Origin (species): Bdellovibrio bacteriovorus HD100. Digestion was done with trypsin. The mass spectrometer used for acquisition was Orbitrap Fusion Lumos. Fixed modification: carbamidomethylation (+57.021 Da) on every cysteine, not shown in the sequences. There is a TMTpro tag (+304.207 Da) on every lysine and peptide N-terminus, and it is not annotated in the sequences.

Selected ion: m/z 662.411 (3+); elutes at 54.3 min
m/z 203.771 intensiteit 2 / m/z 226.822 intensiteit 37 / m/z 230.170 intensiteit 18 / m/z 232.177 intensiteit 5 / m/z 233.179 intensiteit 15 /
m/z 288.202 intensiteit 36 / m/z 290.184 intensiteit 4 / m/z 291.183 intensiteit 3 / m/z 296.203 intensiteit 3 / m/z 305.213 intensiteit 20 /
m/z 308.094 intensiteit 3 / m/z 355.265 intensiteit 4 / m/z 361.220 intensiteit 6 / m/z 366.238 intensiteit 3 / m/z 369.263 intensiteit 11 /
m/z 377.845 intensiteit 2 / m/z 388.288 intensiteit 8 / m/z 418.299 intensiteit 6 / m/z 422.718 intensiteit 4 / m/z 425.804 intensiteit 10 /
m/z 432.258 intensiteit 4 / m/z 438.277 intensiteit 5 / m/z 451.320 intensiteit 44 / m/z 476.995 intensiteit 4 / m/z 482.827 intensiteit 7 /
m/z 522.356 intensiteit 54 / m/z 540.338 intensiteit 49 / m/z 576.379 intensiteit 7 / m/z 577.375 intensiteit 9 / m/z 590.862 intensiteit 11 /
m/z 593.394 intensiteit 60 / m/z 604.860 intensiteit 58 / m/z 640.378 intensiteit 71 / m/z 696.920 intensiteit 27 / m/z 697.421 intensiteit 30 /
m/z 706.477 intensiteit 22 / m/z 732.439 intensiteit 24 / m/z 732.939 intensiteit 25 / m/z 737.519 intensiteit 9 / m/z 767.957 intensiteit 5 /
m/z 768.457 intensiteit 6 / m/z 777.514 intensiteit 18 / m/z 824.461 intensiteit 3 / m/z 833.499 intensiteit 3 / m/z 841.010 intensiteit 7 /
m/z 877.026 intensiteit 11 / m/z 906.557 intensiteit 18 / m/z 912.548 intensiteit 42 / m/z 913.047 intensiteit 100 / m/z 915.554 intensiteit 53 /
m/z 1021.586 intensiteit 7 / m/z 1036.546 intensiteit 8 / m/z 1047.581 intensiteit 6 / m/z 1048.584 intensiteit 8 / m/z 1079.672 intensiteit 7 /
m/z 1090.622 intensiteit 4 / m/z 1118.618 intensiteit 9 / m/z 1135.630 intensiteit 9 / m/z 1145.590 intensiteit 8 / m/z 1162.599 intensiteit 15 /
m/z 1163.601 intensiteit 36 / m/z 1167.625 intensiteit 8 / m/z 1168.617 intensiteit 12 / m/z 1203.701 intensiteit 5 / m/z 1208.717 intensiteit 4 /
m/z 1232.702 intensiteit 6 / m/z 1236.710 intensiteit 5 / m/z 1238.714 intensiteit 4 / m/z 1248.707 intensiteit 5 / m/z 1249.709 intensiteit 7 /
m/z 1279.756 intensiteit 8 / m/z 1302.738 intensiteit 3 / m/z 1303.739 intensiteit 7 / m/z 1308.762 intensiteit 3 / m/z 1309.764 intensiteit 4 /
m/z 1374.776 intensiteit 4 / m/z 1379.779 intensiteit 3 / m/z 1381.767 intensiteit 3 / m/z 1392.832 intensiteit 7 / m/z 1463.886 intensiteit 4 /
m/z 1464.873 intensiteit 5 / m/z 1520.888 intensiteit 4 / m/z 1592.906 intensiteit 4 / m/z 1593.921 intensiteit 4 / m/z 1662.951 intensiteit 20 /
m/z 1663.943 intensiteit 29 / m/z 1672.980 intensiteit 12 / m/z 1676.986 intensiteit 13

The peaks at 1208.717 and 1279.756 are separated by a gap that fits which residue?
Taking the difference yields 71.039, in agreement with alanine (A), residue mass 71.037.

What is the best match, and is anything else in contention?
- KLNDEAIAAK, 0.99

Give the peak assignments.
305.213 intact tag
369.263 b1^2
425.804 b2^2
451.320 y1
482.827 b3^2
522.356 y2
540.338 b4^2
593.394 y3
604.860 b5^2
640.378 b6^2
696.920 b7^2
697.421 b7^2 isotope
706.477 y4
732.439 b8^2
732.939 b8^2 isotope
737.519 b1
767.957 b9^2
768.457 b9^2 isotope
777.514 y5
906.557 y6
1021.586 y7
1079.672 b4
1135.630 y8
1208.717 b5
1248.707 y9
1249.709 y9 isotope
1279.756 b6
1392.832 b7

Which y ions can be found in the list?
y1, y2, y3, y4, y5, y6, y7, y8 and y9.